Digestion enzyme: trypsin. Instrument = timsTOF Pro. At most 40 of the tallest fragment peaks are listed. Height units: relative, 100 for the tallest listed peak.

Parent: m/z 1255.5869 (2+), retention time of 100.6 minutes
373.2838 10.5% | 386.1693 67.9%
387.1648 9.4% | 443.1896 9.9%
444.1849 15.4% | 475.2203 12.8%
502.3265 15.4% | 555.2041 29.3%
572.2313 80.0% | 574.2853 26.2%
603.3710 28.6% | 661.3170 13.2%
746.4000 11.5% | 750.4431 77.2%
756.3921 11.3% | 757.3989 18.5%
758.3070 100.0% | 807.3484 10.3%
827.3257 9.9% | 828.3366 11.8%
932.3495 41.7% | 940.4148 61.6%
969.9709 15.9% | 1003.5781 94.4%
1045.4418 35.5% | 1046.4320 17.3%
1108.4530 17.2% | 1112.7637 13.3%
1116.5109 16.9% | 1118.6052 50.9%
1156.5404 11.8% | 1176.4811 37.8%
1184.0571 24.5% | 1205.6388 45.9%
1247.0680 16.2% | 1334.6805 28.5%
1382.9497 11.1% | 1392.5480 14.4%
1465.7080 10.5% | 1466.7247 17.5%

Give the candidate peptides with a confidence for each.
[Acetyl]-TGNAGEWC[Propionamide]LMESDPGVFTELIK, 0.99

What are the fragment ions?
758.31,b7
1003.58,y9
572.23,b6
750.44,y6
386.17,b4
1118.61,y10
1205.64,y11
932.35,b8
1176.48,b10
1045.44,b9
555.20,b6-NH3
603.37,y5
1334.68,y12
1184.06,y21++
1247.07,precursor-NH3++
969.97,y16++
444.18,int(AGEW)
502.33,y4
1392.55,b12
1465.71,y13
373.28,y3
443.19,b5

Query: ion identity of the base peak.
m/z 758.3070, ion b7, the first 7 residues (TGNAGEW), charge 1+.

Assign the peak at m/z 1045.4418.
Identity of m/z 1045.4418: b9 - the first 9 residues (TGNAGEWCL), charge 1+.

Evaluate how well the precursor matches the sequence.
The computed m/z is 1255.5825; the error is therefore +3.5 ppm.